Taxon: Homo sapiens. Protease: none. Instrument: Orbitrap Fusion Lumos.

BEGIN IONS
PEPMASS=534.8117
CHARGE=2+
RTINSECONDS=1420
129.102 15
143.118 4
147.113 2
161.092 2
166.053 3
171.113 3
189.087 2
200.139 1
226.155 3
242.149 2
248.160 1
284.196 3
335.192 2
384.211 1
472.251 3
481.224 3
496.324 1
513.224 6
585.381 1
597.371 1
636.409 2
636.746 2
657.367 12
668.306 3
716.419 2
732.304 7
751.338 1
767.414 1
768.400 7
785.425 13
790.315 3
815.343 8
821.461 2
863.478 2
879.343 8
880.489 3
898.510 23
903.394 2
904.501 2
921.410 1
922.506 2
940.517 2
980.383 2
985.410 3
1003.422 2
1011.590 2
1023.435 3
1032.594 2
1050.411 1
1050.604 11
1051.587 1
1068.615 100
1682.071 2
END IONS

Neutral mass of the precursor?
M = (m/z − 1.00728) × 2 = 1067.609 Da.

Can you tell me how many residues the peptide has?
It contains 10 residues.

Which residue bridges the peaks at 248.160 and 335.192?
The gap amounts to 87.032; the matching residue is serine (S) at residue mass 87.032.

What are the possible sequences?
GLLQGKHSTK
Match confidence: firm, 99%

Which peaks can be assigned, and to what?
129.102 [y1-H2O]; 143.118 [a2]; 147.113 [y1]; 171.113 [b2]; 248.160 [y2]; 284.196 [b3]; 335.192 [y3]; 384.211 [y7-H2O(2+)]; 472.251 [y4]; 597.371 [b6]; 657.367 [y6]; 716.419 [b7-H2O]; 767.414 [y7-H2O]; 768.400 [y7-NH3]; 785.425 [y7]; 821.461 [b8]; 898.510 [y8]; 904.501 [b9-H2O]; 922.506 [b9]; 1011.590 [y9]; 1068.615 [p]

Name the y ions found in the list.
y1, y2, y3, y4, y6, y7, y8 and y9.

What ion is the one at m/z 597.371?
The ion observed at m/z 597.371 is b6. It represents the first 6 residues (GLLQGK), charge 1+.